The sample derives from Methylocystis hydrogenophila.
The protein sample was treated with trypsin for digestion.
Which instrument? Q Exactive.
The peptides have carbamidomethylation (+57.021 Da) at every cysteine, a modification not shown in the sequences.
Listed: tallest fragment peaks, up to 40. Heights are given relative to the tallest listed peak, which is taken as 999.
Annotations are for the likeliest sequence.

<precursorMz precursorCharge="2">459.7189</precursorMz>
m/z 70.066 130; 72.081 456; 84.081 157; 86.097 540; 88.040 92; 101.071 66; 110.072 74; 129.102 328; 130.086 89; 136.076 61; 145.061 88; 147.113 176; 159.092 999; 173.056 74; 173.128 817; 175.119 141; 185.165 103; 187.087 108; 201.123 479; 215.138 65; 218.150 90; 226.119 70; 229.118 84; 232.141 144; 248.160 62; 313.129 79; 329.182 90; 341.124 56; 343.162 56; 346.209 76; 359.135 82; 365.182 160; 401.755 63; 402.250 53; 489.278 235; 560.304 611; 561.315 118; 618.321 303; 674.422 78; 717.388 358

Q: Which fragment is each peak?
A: 147.113 = y1, 218.150 = y2, 346.209 = y3, 560.304 = y5, 173.056 = b2, 359.135 = b3, 129.102 = y1-H2O, 130.086 = y1-NH3, 201.123 = y2-NH3, 329.182 = y3-NH3, 365.182 = y6-NH3++, 341.124 = b3-H2O, 88.040 = a1, 145.061 = a2, 343.162 = internal VDQ, 72.081 = imm. V, 84.081 = imm. K-NH3, 101.071 = imm. Q, 159.092 = imm. W

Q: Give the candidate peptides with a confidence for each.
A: DGWVDQAK, 98%

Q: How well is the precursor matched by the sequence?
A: Calculated m/z: 459.7194; error: -1.1 ppm.